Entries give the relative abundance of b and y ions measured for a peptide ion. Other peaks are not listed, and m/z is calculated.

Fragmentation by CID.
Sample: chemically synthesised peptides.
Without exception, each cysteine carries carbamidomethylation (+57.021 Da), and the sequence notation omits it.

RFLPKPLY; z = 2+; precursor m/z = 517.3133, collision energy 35
mz 295.1652 int 40 ann y2, mz 304.1768 int 30 ann b2, mz 321.7079 int 20 ann b5^2, mz 370.2343 int 190 ann b6^2, mz 392.2180 int 410 ann y3, mz 417.2609 int 340 ann b3, mz 426.7763 int 740 ann b7^2, mz 617.3657 int 60 ann y5, mz 642.4086 int 1000 ann b5, mz 730.4498 int 10 ann y6
mz 739.4614 int 10 ann b6, mz 852.5454 int 10 ann b7, mz 877.5182 int 20 ann y7

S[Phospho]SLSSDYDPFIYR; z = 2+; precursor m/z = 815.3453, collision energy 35
mz 338.1823 int 310 ann y2, mz 368.1217 int 230 ann b3, mz 451.2664 int 100 ann y3, mz 455.1537 int 100 ann b4, mz 542.1858 int 80 ann b5, mz 544.7560 int 40 ann y8^2, mz 588.2720 int 20 ann y9^2, mz 598.3348 int 70 ann y4, mz 631.7880 int 130 ann y10^2, mz 657.2127 int 80 ann b6
mz 688.3301 int 70 ann y11^2, mz 695.3875 int 1000 ann y5, mz 731.8461 int 90 ann y12^2, mz 820.2761 int 10 ann b7, mz 935.3030 int 180 ann b8, mz 973.4778 int 290 ann y7, mz 1032.3557 int 40 ann b9, mz 1088.5048 int 210 ann y8, mz 1175.5367 int 310 ann y9, mz 1179.4242 int 30 ann b10
mz 1262.5688 int 390 ann y10, mz 1292.5083 int 90 ann b11, mz 1375.6528 int 10 ann y11, mz 1455.5715 int 40 ann b12

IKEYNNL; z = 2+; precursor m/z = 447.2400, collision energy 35
mz 132.1019 int 133 ann y1, mz 242.1863 int 633 ann b2, mz 246.1448 int 265 ann y2, mz 267.6497 int 10 ann b4^2, mz 324.6712 int 51 ann b5^2, mz 360.1878 int 561 ann y3, mz 371.2289 int 265 ann b3, mz 381.6927 int 939 ann b6^2, mz 390.6980 int 153 ann y6^2, mz 523.2511 int 143 ann y4
mz 534.2922 int 582 ann b4, mz 648.3351 int 377 ann b5, mz 652.2937 int 1000 ann y5, mz 762.3781 int 877 ann b6, mz 780.3887 int 479 ann y6

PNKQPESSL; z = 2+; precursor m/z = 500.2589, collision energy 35
mz 212.1030 int 180 ann b2, mz 219.1339 int 100 ann y2, mz 306.1660 int 70 ann y3, mz 340.1979 int 130 ann b3, mz 347.6796 int 30 ann b6^2, mz 391.1956 int 110 ann b7^2, mz 394.7111 int 30 ann y7^2, mz 435.2086 int 400 ann y4, mz 451.7325 int 50 ann y8^2, mz 468.2565 int 1000 ann b4
mz 532.2613 int 760 ann y5, mz 565.3093 int 10 ann b5, mz 660.3199 int 100 ann y6, mz 694.3519 int 150 ann b6, mz 781.3839 int 100 ann b7, mz 788.4149 int 280 ann y7, mz 868.4159 int 20 ann b8, mz 902.4578 int 200 ann y8

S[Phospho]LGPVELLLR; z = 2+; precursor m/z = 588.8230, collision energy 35
mz 175.1190 int 110 ann y1, mz 281.0897 int 280 ann b2, mz 288.2030 int 380 ann y2, mz 322.2105 int 30 ann y5^2, mz 338.1112 int 420 ann b3, mz 371.7447 int 50 ann y6^2, mz 401.2871 int 320 ann y3, mz 420.2711 int 1000 ann y7^2, mz 435.1639 int 90 ann b4, mz 448.7818 int 380 ann y8^2
mz 505.3239 int 50 ann y9^2, mz 514.3712 int 440 ann y4, mz 534.2324 int 150 ann b5, mz 643.4138 int 400 ann y5, mz 663.2750 int 40 ann b6, mz 742.4822 int 70 ann y6, mz 776.3590 int 70 ann b7, mz 839.5349 int 850 ann y7, mz 889.4431 int 40 ann b8, mz 896.5564 int 500 ann y8
mz 1002.5271 int 50 ann b9

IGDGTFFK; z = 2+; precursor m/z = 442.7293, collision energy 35
mz 147.1128 int 40 ann y1, mz 171.1128 int 190 ann b2, mz 286.1397 int 110 ann b3, mz 294.1812 int 60 ann y2, mz 343.1612 int 30 ann b4, mz 357.6765 int 30 ann y6^2, mz 386.1872 int 10 ann y7^2, mz 542.2973 int 50 ann y4, mz 591.2773 int 20 ann b6, mz 599.3188 int 190 ann y5
mz 714.3457 int 740 ann y6, mz 738.3457 int 40 ann b7, mz 771.3672 int 1000 ann y7

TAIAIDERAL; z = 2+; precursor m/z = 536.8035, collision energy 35
mz 173.0921 int 110 ann b2, mz 203.1390 int 50 ann y2, mz 286.1761 int 310 ann b3, mz 357.2133 int 500 ann b4, mz 358.7005 int 90 ann y6^2, mz 359.2401 int 110 ann y3, mz 435.7376 int 240 ann b8^2, mz 450.7611 int 820 ann y8^2, mz 470.2973 int 740 ann b5, mz 471.2562 int 680 ann b9^2
mz 486.2797 int 90 ann y9^2, mz 488.2827 int 260 ann y4, mz 585.3243 int 150 ann b6, mz 603.3097 int 960 ann y5, mz 714.3668 int 60 ann b7, mz 716.3937 int 860 ann y6, mz 787.4308 int 1000 ann y7, mz 870.4680 int 180 ann b8, mz 900.5149 int 320 ann y8, mz 941.5051 int 290 ann b9

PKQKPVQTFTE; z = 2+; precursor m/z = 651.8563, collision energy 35
mz 226.1550 int 80 ann b2, mz 249.1081 int 130 ann y2, mz 354.2136 int 140 ann b3, mz 396.1765 int 60 ann y3, mz 403.7478 int 30 ann b7^2, mz 454.2716 int 110 ann b8^2, mz 475.2531 int 20 ann y8^2, mz 482.3085 int 300 ann b4, mz 497.2242 int 120 ann y4, mz 527.8058 int 460 ann b9^2
mz 539.2824 int 120 ann y9^2, mz 578.3297 int 1000 ann b10^2, mz 579.3613 int 360 ann b5, mz 603.3299 int 650 ann y10^2, mz 625.2828 int 380 ann y5, mz 678.4297 int 180 ann b6, mz 724.3512 int 80 ann y6, mz 806.4883 int 450 ann b7, mz 821.4039 int 720 ann y7, mz 907.5359 int 180 ann b8
mz 949.4989 int 150 ann y8, mz 1054.6044 int 180 ann b9, mz 1077.5575 int 70 ann y9

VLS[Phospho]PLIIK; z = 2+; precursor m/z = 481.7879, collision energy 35
mz 147.1128 int 40 ann y1, mz 213.1598 int 330 ann b2, mz 260.1969 int 170 ann y2, mz 373.2809 int 60 ann y3, mz 375.7117 int 10 ann y6^2, mz 380.1581 int 210 ann b3, mz 432.2537 int 900 ann y7^2, mz 486.3650 int 20 ann y4, mz 583.4178 int 390 ann y5, mz 590.2949 int 20 ann b5
mz 703.3790 int 30 ann b6, mz 750.4161 int 1000 ann y6, mz 816.4631 int 10 ann b7, mz 863.5002 int 110 ann y7

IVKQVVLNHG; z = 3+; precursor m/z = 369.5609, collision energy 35
mz 213.0982 int 140 ann y2, mz 220.6162 int 60 ann y4^2, mz 270.1505 int 370 ann y5^2, mz 284.6945 int 120 ann b5^2, mz 319.6847 int 10 ann y6^2, mz 327.1411 int 110 ann y3, mz 334.2287 int 390 ann b6^2, mz 341.2547 int 20 ann b3, mz 390.7707 int 30 ann b7^2, mz 440.2252 int 1000 ann y4
mz 447.7922 int 800 ann b8^2, mz 469.3133 int 30 ann b4, mz 497.2956 int 480 ann y9^2, mz 516.3217 int 10 ann b9^2, mz 539.2936 int 200 ann y5, mz 568.3817 int 260 ann b5, mz 667.4501 int 40 ann b6, mz 766.4206 int 10 ann y7

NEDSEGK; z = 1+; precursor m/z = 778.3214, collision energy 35
mz 244.0928 int 150 ann b2, mz 333.1768 int 210 ann y3, mz 359.1198 int 160 ann b3, mz 420.2089 int 860 ann y4, mz 446.1518 int 110 ann b4, mz 535.2358 int 1000 ann y5, mz 575.1943 int 260 ann b5, mz 632.2158 int 280 ann b6, mz 664.2784 int 250 ann y6

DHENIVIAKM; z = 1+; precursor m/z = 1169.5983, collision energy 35
mz 382.1357 int 30 ann b3, mz 462.2745 int 10 ann y4, mz 496.1786 int 91 ann b4, mz 561.3429 int 30 ann y5, mz 609.2627 int 333 ann b5, mz 674.4269 int 10 ann y6, mz 708.3311 int 677 ann b6, mz 788.4698 int 71 ann y7, mz 821.4152 int 727 ann b7, mz 892.4523 int 1000 ann b8
mz 917.5125 int 51 ann y8, mz 1020.5472 int 293 ann b9, mz 1054.5714 int 424 ann y9

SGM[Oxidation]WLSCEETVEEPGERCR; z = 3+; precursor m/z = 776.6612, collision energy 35
mz 292.0962 int 30 ann b3, mz 387.6874 int 10 ann y6^2, mz 452.2087 int 10 ann y7^2, mz 478.1755 int 60 ann b4, mz 516.7300 int 30 ann y8^2, mz 566.2642 int 20 ann y9^2, mz 591.2595 int 150 ann b5, mz 616.7880 int 20 ann y10^2, mz 678.2916 int 30 ann b6, mz 681.3093 int 30 ann y11^2
mz 745.8306 int 70 ann y12^2, mz 838.3222 int 20 ann b7, mz 869.3620 int 1000 ann y14^2, mz 903.4101 int 10 ann y7, mz 925.9040 int 420 ann y15^2, mz 1018.9437 int 590 ann y16^2, mz 1077.4323 int 10 ann b18^2, mz 1092.4613 int 20 ann y17^2